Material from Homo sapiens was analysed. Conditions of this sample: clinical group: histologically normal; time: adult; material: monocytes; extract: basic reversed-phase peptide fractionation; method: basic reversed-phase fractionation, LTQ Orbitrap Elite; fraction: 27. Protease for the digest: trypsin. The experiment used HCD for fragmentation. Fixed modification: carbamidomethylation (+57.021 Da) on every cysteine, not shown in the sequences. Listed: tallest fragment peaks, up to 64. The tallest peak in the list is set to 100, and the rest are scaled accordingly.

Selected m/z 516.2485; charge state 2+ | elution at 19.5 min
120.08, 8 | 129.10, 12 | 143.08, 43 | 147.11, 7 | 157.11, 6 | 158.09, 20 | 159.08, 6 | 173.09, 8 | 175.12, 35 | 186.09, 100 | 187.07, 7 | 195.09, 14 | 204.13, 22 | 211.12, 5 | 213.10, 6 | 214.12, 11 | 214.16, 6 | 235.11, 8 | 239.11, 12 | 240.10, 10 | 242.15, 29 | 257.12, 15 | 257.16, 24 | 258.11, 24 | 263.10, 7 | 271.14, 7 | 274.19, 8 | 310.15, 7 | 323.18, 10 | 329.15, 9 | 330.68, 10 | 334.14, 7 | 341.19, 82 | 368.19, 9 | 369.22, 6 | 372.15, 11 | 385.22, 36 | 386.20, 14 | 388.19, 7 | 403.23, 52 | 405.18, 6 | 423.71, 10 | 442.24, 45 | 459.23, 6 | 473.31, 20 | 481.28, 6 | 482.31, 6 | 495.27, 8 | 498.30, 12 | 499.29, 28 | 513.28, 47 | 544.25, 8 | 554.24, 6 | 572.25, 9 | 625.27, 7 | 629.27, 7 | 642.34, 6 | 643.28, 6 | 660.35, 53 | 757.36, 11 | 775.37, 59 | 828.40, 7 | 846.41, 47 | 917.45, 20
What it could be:
1) [+43.0058]-AAADFATHGK [0.99]
PTMs: carbamylation on the N-terminus
Elemental formula: C44H66N14O15
Theoretical neutral mass: 1030.4832 Da
Mass error: -0.7 ppm
Intensity explained: 67%
Bonds covered: 9 of 9
Source protein: [F-actin]-monooxygenase MICAL1 (MICAL1, Q8TDZ2)
Species: Homo sapiens
Neutral mass: 1030.482 Da
Residues the ladder does not order: none
Peak identities:
F immonium	120.08
y1-H2O	129.10
int. AA	143.08
y1	147.11
a2	158.09
int. AD-CO	159.08
int. AT	173.09
b2	186.09
int. AD	187.07
int. HG	195.09
y2	204.13
int. DF-CO	235.11
b3-H2O	239.11
b3	257.12
int. AAD	258.11
int. DF	263.10
int. ATH	310.15
y3-H2O	323.18
y6++	330.68
int. ADF	334.14
y3	341.19
b4	372.15
y7++	388.19
int. AADF	405.18
y8++	423.71
y4	442.24
y9++	459.23
y5-H2O	495.27
y5	513.28
b6-H2O	572.25
y6-H2O	642.34
y6	660.35
y7-H2O	757.36
y7	775.37
y8-H2O	828.40
y8	846.41
y9	917.45